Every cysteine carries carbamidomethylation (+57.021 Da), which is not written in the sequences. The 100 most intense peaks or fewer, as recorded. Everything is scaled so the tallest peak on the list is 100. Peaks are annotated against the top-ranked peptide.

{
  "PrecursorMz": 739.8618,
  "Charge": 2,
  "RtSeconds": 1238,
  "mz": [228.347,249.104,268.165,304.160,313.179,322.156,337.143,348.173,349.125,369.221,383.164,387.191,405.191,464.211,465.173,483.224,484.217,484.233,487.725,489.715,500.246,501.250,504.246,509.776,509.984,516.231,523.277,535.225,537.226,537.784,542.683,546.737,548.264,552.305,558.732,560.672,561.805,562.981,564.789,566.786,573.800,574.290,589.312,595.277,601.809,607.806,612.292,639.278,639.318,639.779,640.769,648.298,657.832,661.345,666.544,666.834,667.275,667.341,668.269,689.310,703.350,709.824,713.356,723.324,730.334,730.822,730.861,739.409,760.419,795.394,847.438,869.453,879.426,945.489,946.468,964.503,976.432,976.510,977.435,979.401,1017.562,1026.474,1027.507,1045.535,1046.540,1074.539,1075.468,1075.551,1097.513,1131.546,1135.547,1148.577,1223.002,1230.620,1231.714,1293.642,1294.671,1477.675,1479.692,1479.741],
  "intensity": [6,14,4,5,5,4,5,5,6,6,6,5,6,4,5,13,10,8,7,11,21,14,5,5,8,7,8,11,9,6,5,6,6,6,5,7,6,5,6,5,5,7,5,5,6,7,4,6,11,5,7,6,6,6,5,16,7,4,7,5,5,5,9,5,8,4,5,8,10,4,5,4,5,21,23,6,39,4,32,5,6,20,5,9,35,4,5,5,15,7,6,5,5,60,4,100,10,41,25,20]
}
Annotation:
ion	m/z
y2	249.104
y3	348.173
y4	405.191
y10	1026.474
y11	1097.513
y13	1293.642
b7	661.345
b10	945.489
b11	1074.539
b12	1131.546
b13	1230.620
y4-18	387.191
y5-18	516.231
b14-17^2	657.832
precursor-18^2	730.861
PVA internal	268.165
b11 13C	1075.551
Top candidate: GQPVAAHQGVEGVTE
Confidence in the match: 0.99
Runners-up: n/a
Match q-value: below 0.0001 | Organism: Caulobacter vibrioides | Measured neutral mass: 1477.709 Da | Termini: one end was not made by the enzyme

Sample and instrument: In terms of species, the sample is from Caulobacter vibrioides NA1000. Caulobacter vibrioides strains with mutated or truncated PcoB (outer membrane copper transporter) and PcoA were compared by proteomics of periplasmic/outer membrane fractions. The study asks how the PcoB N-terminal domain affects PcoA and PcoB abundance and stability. Experimental condition: strain: NA1000; medium: PYE. Proteins were subjected to digestion with trypsin. Instrument = timsTOF Pro.